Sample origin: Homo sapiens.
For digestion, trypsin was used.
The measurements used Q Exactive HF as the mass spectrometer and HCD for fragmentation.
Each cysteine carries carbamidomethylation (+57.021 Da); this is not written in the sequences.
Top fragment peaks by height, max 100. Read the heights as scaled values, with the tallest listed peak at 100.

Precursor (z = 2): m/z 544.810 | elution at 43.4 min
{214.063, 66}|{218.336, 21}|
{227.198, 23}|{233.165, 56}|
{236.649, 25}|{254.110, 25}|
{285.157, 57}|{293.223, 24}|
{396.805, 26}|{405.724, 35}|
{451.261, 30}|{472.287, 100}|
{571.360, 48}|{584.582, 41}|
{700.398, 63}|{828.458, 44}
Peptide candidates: {"LFQEVPK[+72.0211]R": "very likely"}
Mods: lactylation on K7
Molecular formula: C50H81N13O14
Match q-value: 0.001
Stretches of unproven order: L1-F2, P6-R8
Peak assignments:
ion	m/z
y3	472.287
y4	571.360
y5	700.398
y6	828.458
y6-H2O 2+	405.724
a2	233.165